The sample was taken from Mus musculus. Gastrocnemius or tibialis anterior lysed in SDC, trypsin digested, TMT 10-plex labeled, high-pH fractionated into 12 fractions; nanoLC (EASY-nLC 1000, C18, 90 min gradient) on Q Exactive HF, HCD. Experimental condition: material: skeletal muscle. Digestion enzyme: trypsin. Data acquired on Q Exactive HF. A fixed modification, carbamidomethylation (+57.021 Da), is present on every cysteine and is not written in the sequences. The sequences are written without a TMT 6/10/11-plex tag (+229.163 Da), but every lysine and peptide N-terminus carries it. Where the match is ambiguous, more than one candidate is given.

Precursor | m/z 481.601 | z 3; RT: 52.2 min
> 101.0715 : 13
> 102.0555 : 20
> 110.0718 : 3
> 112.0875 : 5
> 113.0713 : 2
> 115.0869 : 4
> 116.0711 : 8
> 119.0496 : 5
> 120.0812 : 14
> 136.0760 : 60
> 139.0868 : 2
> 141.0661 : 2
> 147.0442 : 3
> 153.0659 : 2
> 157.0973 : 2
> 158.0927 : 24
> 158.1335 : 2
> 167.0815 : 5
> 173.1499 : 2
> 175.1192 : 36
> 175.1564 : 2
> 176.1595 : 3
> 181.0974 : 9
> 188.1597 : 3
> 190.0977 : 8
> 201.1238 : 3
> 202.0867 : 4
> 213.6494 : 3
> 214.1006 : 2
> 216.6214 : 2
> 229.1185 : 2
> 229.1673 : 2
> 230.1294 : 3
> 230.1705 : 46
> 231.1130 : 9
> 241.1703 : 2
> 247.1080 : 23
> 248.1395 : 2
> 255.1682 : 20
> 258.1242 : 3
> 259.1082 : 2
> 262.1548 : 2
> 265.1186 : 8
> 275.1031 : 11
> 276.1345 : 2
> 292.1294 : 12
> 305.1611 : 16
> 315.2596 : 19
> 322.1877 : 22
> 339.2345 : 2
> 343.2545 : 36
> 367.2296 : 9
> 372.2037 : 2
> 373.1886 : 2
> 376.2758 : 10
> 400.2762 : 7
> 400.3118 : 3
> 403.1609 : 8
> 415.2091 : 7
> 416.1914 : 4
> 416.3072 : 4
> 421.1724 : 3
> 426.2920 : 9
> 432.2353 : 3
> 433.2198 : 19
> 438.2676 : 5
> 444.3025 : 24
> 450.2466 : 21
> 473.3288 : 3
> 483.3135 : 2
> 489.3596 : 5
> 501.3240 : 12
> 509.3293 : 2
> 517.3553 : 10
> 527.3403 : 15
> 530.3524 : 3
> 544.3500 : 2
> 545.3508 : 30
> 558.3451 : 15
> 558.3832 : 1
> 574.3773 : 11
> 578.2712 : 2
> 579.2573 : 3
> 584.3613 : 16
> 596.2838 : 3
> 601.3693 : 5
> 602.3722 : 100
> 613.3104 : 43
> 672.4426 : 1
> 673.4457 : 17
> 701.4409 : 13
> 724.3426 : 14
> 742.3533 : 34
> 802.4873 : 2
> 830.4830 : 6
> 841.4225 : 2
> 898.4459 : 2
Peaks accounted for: b4 = 602.3722, imm. Y = 136.0760, tag ion = 230.1705, y4 = 613.3104, y1 = 175.1192, b1 = 343.2545, y5 = 742.3533, b3 = 545.3508, b2 = 444.3025, y1-NH3 = 158.0927, y2 = 322.1877, y3 = 450.2466, imm. E = 102.0555, y3-NH3 = 433.2198, a1 = 315.2596, a5 = 673.4457, y2-NH3 = 305.1611, b4-H2O = 584.3613, b3-H2O = 527.3403, imm. F = 120.0812, y5-H2O = 724.3426, b5 = 701.4409, imm. Q = 101.0715, YQ internal = 292.1294, a4 = 574.3773, a3 = 517.3553, b2-H2O = 426.2920, EYQ-H2O internal = 403.1609, b6 = 830.4830, imm. R-NH3 = 112.0875, a2 = 416.3072, VE-CO internal = 201.1238, y4-NH3 = 596.2838, y3-H2O = 432.2353, EYQ internal = 421.1724, GV internal = 157.0973, QF-CO internal = 248.1395, y7 = 898.4459, VE internal = 229.1185, QF internal = 276.1345, a6 = 802.4873, y6 = 841.4225
Peptide call: LTTGVEYQFR (high)
Mods: only the fixed ones | Calculated mass: 1441.7768 Da | Intensity explained: 74% | Backbone bonds with an ion: 9 of 9 | From protein: Titin (Ttn, A2ASS6) | Location: 23012-23021 | Neutral mass: 1441.781 Da